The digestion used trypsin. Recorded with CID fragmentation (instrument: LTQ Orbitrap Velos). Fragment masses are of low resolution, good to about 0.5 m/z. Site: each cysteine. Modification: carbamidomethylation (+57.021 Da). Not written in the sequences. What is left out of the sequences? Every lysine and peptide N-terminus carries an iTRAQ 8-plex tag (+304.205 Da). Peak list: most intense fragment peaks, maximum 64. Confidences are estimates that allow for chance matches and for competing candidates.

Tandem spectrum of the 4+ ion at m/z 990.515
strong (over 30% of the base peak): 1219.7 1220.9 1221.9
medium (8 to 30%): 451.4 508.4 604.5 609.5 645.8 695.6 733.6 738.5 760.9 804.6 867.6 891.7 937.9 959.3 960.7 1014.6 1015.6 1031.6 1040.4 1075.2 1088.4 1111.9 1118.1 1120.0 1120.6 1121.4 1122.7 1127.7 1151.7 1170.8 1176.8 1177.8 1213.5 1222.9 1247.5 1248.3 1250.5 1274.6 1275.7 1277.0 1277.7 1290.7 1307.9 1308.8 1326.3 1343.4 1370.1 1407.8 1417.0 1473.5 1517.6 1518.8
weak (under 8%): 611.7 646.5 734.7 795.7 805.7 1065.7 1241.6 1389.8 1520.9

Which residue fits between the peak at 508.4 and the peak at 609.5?
Spacing 101.1 -> threonine (T), residue mass 101.0.

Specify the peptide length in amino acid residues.
A total of 29 residues.

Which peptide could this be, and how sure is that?
#1 SLVEASSSGVSVLSLCEKGDAM[+15.9949]IM[+15.9949]EETGK (prob. 0.99)

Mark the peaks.
451.4 (y1), 508.4 (y2), 604.5 (b3), 609.5 (y3), 611.7 (b10²⁺), 733.6 (b4), 734.7 (b4 isotope), 738.5 (y4), 795.7 (b14-H2O²⁺), 804.6 (b5), 805.7 (b5 isotope), 867.6 (y5), 891.7 (b6), 960.7 (b7-H2O), 1014.6 (y6), 1015.6 (y6 isotope), 1040.4 (y13²⁺), 1065.7 (b8), 1122.7 (b9), 1127.7 (y7), 1176.8 (y15²⁺), 1219.7 (y16²⁺), 1221.9 (b18²⁺), 1241.6 (b19-H2O²⁺), 1250.5 (b19²⁺), 1277.0 (y17²⁺), 1307.9 (b20²⁺), 1326.3 (y18²⁺), 1343.4 (b21²⁺), 1370.1 (y19²⁺), 1389.8 (b12-H2O), 1407.8 (b12), 1417.0 (b22²⁺), 1473.5 (b23²⁺), 1520.9 (b13)

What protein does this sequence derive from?
Proliferation-associated protein 2G4 (Pa2g4, Q6AYD3, Rattus norvegicus), residues 34 to 62.

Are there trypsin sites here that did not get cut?
1, on the C-terminal side of K18.

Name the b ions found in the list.
b3, b4, b5, b6, b8, b9, b10, b12, b13, b18, b19, b20, b21, b22 and b23.